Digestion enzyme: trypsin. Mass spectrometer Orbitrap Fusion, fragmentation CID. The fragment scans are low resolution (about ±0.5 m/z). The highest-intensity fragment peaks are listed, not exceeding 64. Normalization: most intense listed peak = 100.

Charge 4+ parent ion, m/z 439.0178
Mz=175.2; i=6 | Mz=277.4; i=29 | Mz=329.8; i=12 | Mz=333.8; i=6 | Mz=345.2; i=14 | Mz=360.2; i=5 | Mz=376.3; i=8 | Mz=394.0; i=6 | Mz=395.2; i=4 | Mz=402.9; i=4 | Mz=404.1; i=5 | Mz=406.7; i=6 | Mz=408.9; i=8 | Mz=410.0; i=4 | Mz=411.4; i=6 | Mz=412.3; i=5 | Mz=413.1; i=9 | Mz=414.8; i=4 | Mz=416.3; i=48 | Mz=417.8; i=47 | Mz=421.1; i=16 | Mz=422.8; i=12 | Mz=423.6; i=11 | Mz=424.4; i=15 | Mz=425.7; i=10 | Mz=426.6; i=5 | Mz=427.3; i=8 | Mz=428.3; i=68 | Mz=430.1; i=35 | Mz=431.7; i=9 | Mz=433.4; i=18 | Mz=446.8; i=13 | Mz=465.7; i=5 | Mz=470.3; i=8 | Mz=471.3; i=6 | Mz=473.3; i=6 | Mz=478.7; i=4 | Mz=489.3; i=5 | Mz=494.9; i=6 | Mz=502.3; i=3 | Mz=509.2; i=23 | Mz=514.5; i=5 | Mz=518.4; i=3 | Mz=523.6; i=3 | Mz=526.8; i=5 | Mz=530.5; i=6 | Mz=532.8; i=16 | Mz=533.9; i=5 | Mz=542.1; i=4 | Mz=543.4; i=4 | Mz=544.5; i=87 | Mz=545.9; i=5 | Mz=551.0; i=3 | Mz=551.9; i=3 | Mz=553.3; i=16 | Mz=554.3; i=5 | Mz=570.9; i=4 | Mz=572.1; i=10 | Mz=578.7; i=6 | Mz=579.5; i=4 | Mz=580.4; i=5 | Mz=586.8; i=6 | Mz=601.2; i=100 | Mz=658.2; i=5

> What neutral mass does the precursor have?
1752.042 Da, the result of (m/z minus 1.00728) times 4.

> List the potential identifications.
  [TMT6plex]-AK[TMT6plex]AESAALHAGLR | 0.99

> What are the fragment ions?
175.2 (y1 +R), 345.2 (y3 +GL), 416.3 (y4 +A), 553.3 (y5 +H), 277.4 (y5++), 329.8 (b2++ +[TMT6plex]-AK[TMT6plex]), 430.1 (b4++ +AE), 509.2 (b6++ +SA), 544.5 (b7++ +A), 601.2 (b8++ +L), 446.8 (b9+++ +H), 554.3 (y5 isotope)

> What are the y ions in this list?
y1, y3, y4 and y5.

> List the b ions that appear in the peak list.
b2, b4, b6, b7, b8 and b9.